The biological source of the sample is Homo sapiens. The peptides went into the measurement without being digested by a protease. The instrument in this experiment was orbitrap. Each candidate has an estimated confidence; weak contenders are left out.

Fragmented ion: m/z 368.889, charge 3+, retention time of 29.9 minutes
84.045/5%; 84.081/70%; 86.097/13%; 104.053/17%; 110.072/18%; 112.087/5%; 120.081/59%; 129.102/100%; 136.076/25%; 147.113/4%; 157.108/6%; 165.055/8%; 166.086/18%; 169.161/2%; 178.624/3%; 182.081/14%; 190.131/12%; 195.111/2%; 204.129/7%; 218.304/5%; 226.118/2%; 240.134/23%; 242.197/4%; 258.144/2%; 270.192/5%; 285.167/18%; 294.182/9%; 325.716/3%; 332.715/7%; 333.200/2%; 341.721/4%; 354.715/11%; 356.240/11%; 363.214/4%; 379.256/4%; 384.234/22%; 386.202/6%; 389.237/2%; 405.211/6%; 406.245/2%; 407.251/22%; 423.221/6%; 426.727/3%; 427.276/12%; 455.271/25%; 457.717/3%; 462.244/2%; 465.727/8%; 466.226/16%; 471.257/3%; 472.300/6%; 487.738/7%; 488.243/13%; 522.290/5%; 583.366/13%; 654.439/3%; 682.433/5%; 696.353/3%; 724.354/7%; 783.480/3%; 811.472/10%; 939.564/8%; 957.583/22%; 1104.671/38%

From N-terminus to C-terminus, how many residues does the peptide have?
Residues: 9.

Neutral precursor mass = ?
The neutral mass is 1103.645 Da, from (m/z − 1.00728) × 3.

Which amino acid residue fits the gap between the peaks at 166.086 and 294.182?
Between the peaks lies a gap of 128.096, matching lysine (K), for which the residue mass is 128.095.

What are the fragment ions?
84.045 -> imm(E-H2O), 84.081 -> imm(K-NH3), 112.087 -> imm(R-NH3), 120.081 -> imm(F), 166.086 -> y1, 285.167 -> b2, 294.182 -> y2, 332.715 -> b6-H2O++, 341.721 -> b6++, 356.240 -> a3, 363.214 -> parent-NH3+++, 384.234 -> b3, 405.211 -> y3-H2O, 406.245 -> b7++, 423.221 -> y3, 427.276 -> a4, 455.271 -> b4, 522.290 -> y4, 583.366 -> b5, 654.439 -> a6, 682.433 -> b6, 783.480 -> a7, 811.472 -> b7, 939.564 -> b8

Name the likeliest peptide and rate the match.
RQVAKVEKF (firm, 99%)

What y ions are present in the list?
y1, y2, y3 and y4.

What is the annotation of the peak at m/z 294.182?
Ion: y2. m/z: 294.182. Corresponds to the last 2 residues (KF), charge 1+.

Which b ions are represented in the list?
b2, b3, b4, b5, b6, b7 and b8.

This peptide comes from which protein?
Phosphorylase b kinase regulatory subunit alpha, liver isoform (PHKA2, P46019), residues 94 to 102.